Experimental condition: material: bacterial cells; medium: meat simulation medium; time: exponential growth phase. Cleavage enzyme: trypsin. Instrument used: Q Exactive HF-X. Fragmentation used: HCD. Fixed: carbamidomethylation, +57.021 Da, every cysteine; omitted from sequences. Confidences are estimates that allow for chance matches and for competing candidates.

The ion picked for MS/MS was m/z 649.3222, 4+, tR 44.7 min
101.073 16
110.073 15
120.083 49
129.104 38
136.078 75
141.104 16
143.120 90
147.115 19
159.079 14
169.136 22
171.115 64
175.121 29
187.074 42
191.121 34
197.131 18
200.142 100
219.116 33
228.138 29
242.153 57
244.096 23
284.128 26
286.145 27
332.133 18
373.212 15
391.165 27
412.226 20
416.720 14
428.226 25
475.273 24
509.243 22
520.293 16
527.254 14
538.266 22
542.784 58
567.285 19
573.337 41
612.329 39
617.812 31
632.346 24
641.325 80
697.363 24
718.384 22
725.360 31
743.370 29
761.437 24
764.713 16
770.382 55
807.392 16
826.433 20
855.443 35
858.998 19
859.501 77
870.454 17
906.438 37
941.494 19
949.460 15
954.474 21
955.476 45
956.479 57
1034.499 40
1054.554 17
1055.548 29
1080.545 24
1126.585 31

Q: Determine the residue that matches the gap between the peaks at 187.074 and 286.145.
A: Here the gap is 99.071, a match for valine (V) with its residue mass of 99.068.

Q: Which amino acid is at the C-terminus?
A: R, arginine.

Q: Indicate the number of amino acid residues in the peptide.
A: 23 residues long.

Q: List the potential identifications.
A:
* ADVPADKN[+0.9840]GIYSQTVQYMHSNVR [0.85]

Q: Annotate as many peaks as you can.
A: 175.121 (y1) | 475.273 (y4) | 612.329 (y5) | 743.370 (y6) | 906.438 (y7) | 1034.499 (y8) | 567.285 (y9++) | 617.812 (y10++) | 725.360 (y12++) | 538.266 (y13+++) | 949.460 (y16++) | 770.382 (y20+++) | 187.074 (b2) | 286.145 (b3) | 697.363 (b7) | 807.392 (b22+++) | 509.243 (y8-NH3++) | 159.079 (a2) | 284.128 (int PAD) | 412.226 (int PADK) | 527.254 (int PADKN[+0.9840]) | 101.073 (imm(Q)) | 110.073 (imm(H)) | 136.078 (imm(Y))

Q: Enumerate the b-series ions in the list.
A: b2, b3, b7 and b22.